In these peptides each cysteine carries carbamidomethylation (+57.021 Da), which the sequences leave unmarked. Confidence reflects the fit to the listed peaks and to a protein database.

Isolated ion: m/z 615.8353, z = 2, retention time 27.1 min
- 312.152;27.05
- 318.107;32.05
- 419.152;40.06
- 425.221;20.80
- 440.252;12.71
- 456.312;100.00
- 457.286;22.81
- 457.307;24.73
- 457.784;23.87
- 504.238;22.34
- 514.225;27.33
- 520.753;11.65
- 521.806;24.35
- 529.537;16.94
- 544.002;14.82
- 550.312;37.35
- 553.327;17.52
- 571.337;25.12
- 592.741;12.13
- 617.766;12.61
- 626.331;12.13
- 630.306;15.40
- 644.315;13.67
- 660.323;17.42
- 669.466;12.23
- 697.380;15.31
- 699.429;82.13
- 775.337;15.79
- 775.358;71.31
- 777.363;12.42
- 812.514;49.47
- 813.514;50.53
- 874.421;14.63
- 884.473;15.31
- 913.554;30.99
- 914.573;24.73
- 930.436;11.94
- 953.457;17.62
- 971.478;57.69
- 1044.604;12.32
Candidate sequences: {"MGETLKDPVIK": "99%"}
Formula: C54H95N13O17S; Theoretical neutral mass: 1229.6690 Da; Cleavages seen: 8 of 10; Observed mass: 1229.656 Da; Termini: one end was not made by the enzyme
Peak labels:
  312.152 int DPV
  318.107 b3
  419.152 b4
  456.312 y4
  457.286 y8++
  457.784 y8++ M+1
  514.225 b5-H2O
  521.806 y9++
  550.312 y10++
  553.327 y5-H2O
  571.337 y5
  660.323 b6
  699.429 y6
  775.358 b7
  812.514 y7
  813.514 y7 M+1
  913.554 y8
  953.457 b9-H2O
  971.478 b9

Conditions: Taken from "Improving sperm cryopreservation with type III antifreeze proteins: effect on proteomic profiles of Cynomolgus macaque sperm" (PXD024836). The sample: organism: Macaca fascicularis; material: sperm. Peptides were produced with trypsin as the protease. Instrument = timsTOF Pro.